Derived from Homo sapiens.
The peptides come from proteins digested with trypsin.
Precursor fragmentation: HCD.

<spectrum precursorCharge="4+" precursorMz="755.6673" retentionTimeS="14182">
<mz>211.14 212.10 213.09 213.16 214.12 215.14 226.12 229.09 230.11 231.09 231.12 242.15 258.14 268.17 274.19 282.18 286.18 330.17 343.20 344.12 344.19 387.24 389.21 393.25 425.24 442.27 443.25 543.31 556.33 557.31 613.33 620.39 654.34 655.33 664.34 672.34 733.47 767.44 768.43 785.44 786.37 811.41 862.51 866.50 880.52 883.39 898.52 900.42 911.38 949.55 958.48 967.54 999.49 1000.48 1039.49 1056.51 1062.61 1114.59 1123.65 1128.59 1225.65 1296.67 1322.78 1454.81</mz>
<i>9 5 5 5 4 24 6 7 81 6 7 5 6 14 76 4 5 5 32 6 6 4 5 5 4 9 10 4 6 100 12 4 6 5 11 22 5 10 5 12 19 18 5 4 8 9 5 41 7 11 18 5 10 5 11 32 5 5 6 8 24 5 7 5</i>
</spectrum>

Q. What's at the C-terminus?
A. Arginine, R.

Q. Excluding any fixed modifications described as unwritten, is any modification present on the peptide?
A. No.

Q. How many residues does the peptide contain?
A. Residues: 28.

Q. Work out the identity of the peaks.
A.
274.19: y_2
389.21: y_3
557.31: y_5
672.34: y_6
786.37: y_7
900.42: y_8
999.49: y_9
1056.51: y_10
230.11: b_2
343.20: b_3
442.27: b_4
543.31: b_5
785.44: b_7
898.52: b_8
1114.59: b_10
1454.81: b_13
883.39: y_8-NH3
1039.49: y_10-NH3
212.10: b_2-H2O
213.09: b_2-NH3
425.24: b_4-NH3
654.34: b_6-H2O
655.33: b_6-NH3
767.44: b_7-H2O
880.52: b_8-H2O
967.54: b_9-H2O
211.14: internal-PI
213.16: internal-IV
214.12: internal-VN
229.09: internal-NN
242.15: internal-QI
258.14: internal-TVG
282.18: internal-API
330.17: internal-VTE
344.12: internal-NND
443.25: internal-IVTE

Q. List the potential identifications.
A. TQIVTEIISEIRAPIVTVGVNNDPADVR, very high

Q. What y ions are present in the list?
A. y2, y3, y5, y6, y7, y8, y9 and y10.

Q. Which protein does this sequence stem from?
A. Condensin complex subunit 3 (NCAPG, Q9BPX3), residues 459 to 486.